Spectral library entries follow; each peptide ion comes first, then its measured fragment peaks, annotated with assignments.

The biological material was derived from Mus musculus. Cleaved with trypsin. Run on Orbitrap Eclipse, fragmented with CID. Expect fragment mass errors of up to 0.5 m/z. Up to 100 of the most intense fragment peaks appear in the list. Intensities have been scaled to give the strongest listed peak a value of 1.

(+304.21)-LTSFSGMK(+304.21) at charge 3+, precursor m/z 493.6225
189.16: 0.015
213.24: 0.032
291.79: 0.125 <y2++>
311.27: 0.015
320.17: 0.126 <y3++>
321.03: 0.017
323.25: 0.035
351.51: 0.018
363.72: 0.155 <y4++>
368.35: 0.068
377.31: 0.065
388.28: 0.044
392.37: 0.083
402.79: 0.017
405.38: 0.029
406.61: 0.058
411.77: 0.079
418.32: 0.024 <b1>
419.38: 0.016
420.83: 0.307 <b5++>
422.61: 0.071
426.99: 0.016
428.00: 0.026
428.95: 0.020
431.21: 0.017
437.34: 0.055 <y5++>
439.45: 0.055
440.34: 0.571 <b6-H2O++>
447.74: 0.042
448.67: 0.016
449.45: 0.332 <b6++>
450.48: 0.033
451.36: 1.000 <y1>
452.41: 0.098 <y1 isotope>
458.06: 0.061
459.72: 0.025
460.90: 0.016
465.06: 0.030
470.15: 0.047
471.55: 0.018
472.68: 0.015
473.57: 0.021
474.67: 0.015
475.49: 0.030
476.67: 0.015
477.79: 0.062
478.77: 0.030
479.52: 0.079
480.66: 0.026
481.73: 0.124
482.42: 0.050
484.07: 0.045
484.97: 0.093
486.22: 0.064
487.56: 0.153 <parent-H2O+++>
500.88: 0.029
503.56: 0.027
505.68: 0.078
508.44: 0.044
509.19: 0.018
514.87: 0.633 <b7++>
535.91: 0.017
537.58: 0.014
552.83: 0.014
556.32: 0.034
558.39: 0.023
559.03: 0.015
560.65: 0.026
566.56: 0.022
575.30: 0.039
575.92: 0.051
577.59: 0.035
581.33: 0.037
582.35: 0.204 <y2>
583.51: 0.019 <y2 isotope>
588.48: 0.026
591.80: 0.015
597.91: 0.016
604.22: 0.029
605.22: 0.016
606.51: 0.052 <b3>
607.73: 0.023
612.30: 0.020
618.29: 0.040
624.89: 0.028
633.70: 0.131
635.47: 0.019
636.28: 0.025
639.32: 0.170 <y3>
655.91: 0.016
659.11: 0.023
660.87: 0.018
690.61: 0.018
696.34: 0.025
726.39: 0.028 <y4>
753.54: 0.129 <b4>
840.45: 0.081 <b5>
896.49: 0.015
897.48: 0.330 <b6>
898.46: 0.083 <b6 isotope>
How sure: 99%

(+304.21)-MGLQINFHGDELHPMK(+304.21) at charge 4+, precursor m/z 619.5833
251.29: 0.122
340.42: 0.786 <y3++>
367.72: 0.068
388.32: 0.046
399.45: 0.072
408.80: 0.098 <y4++>
424.19: 0.064
451.36: 0.492 <y1>
452.54: 0.044 <y1 isotope>
456.68: 0.173
457.49: 0.059
465.44: 0.388 <a2 or y5++>
482.00: 0.042
493.30: 0.109 <b2>
505.67: 0.080
520.91: 0.052
524.20: 0.057
530.01: 0.206 <y6++>
531.18: 0.044
543.97: 0.166 <y11+++>
552.32: 0.185
553.30: 0.043
554.77: 0.144
555.65: 0.053
581.17: 0.069
582.26: 0.310 <y2>
586.37: 0.044
587.16: 0.076
590.54: 0.227
594.36: 0.092
595.32: 0.086
597.91: 0.220
599.88: 0.604 <b13+++>
601.45: 0.175
606.15: 0.235
607.96: 0.054
610.88: 0.216
629.37: 0.062
664.12: 0.046
666.52: 0.045
670.24: 0.059
675.43: 0.077
678.44: 0.043
679.43: 1.000 <y3>
680.53: 0.368 <y3 isotope>
681.83: 0.061
684.21: 0.290 <y9++>
684.93: 0.347
685.86: 0.041
693.73: 0.054
697.16: 0.091
700.58: 0.047
701.65: 0.049
709.57: 0.376 <b10++>
722.26: 0.042
730.91: 0.045
734.51: 0.522 <b4>
736.42: 0.042
757.60: 0.103
758.48: 0.181
759.20: 0.080
760.22: 0.067
764.34: 0.043
765.66: 0.157
766.74: 0.079
767.95: 0.087
768.78: 0.045
772.44: 0.219
773.67: 0.645 <b11++>
774.57: 0.792
798.34: 0.047
802.43: 0.055
806.50: 0.048
813.46: 0.041
814.79: 0.193 <y11++>
815.51: 0.299
816.54: 0.111
820.54: 0.044
821.54: 0.065
822.69: 0.092
830.60: 0.835 <b12++>
836.29: 0.042
847.43: 0.099 <b5>
848.44: 0.046 <b5 isotope>
849.29: 0.055
871.45: 0.165 <y12++>
872.45: 0.051
877.07: 0.062
885.16: 0.255
886.30: 0.088
890.42: 0.063
891.15: 0.053
898.91: 0.488 <b13++>
899.70: 0.593
900.76: 0.054
961.47: 0.072 <b6>
962.65: 0.043 <b6 isotope>
1082.67: 0.047
1108.60: 0.056 <b7>
1109.60: 0.048 <b7 isotope>
How sure: 99%